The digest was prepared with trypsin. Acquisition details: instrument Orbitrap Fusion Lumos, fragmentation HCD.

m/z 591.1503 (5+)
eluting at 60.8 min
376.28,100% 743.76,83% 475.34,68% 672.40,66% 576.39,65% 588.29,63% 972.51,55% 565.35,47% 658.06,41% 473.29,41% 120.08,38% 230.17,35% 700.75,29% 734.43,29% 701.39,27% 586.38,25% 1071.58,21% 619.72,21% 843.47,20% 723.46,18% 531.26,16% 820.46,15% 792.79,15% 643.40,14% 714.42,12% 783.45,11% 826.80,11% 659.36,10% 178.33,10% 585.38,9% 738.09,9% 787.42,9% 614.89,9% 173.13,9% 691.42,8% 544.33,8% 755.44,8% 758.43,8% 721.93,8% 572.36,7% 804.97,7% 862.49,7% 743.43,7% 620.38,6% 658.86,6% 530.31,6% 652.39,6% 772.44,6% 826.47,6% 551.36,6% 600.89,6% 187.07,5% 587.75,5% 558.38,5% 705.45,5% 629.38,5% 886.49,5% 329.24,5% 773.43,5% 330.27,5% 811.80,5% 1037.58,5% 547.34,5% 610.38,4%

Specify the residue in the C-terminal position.
Lysine, symbol K.

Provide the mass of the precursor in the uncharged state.
Computed: 2950.715 Da. Method: (m/z − 1.00728) × 5.

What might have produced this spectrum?
(+229.16)-VSGLGEK(+229.16)VDVGK(+229.16)DQEFTVK(+229.16)
Conf.: firm

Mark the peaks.
m/z 376.28: y1
m/z 475.34: y2
m/z 576.39: y3
m/z 723.46: y4
m/z 755.44: y9(2+)
m/z 804.97: y10(2+)
m/z 862.49: y11(2+)
m/z 329.24: b1
m/z 473.29: b3
m/z 586.38: b4
m/z 643.40: b5
m/z 772.44: b6
m/z 565.35: b7(2+)
m/z 614.89: b8(2+)
m/z 672.40: b9(2+)
m/z 721.93: b10(2+)
m/z 619.72: b12(3+)
m/z 658.06: b13(3+)
m/z 700.75: b14(3+)
m/z 743.76: b15(3+)
m/z 792.79: b16(3+)
m/z 826.47: b17(3+)
m/z 558.38: y3-H2O
m/z 705.45: y4-H2O
m/z 587.75: precursor-NH3(5+)
m/z 187.07: internal GE
m/z 530.31: internal GK(+229.16)D
m/z 544.33: internal GEK(+229.16)
m/z 572.36: internal K(+229.16)VD
m/z 629.38: internal DVGK(+229.16)
m/z 120.08: imm. F
m/z 230.17: whole tag
m/z 826.80: b17(3+) 13C